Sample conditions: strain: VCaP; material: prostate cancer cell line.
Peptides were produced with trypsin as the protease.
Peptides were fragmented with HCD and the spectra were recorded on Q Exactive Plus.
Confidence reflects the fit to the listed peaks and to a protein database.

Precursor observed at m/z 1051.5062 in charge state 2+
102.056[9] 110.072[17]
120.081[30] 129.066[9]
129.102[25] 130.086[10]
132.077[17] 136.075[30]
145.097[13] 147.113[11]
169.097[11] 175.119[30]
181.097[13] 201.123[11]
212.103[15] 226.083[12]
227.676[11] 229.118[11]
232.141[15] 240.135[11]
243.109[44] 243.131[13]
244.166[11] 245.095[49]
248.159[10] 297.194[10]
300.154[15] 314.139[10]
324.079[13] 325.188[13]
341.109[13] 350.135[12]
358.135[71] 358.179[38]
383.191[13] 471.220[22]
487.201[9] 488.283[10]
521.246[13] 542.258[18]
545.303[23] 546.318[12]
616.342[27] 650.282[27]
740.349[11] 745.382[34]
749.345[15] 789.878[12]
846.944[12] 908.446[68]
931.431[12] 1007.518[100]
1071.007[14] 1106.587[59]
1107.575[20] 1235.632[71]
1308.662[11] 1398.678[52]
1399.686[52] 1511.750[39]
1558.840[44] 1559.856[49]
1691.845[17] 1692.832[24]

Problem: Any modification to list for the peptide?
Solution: Yes, the peptide carries oxidation on M6.

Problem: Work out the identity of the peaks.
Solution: {"102.056": "Imm-E", "136.075": "Imm-Y", "145.097": "a2", "175.119": "y1", "358.179": "int(PM(ox)L)", "488.283": "y4", "521.246": "int(PM(ox)LY)", "545.303": "y5", "616.342": "y6", "650.282": "int(PM(ox)LYE)", "745.382": "y7", "908.446": "y8", "1007.518": "y9", "1106.587": "y10", "1235.632": "y11", "1398.678": "y12", "1399.686": "y12 M+1", "1511.750": "y13"}

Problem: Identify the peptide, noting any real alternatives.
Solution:
- ATSSPM(ox)LYEVVYEAGALER (very high)

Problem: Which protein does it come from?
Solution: Cyclic AMP-responsive element-binding protein 3-like protein 4 (CREB3L4, Q8TEY5), residues 106 to 124.

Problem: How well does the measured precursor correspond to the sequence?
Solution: The calculated m/z equals 1051.5092; accordingly, the error equals -2.8 ppm.

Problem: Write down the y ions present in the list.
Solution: y1, y4, y5, y6, y7, y8, y9, y10, y11, y12 and y13.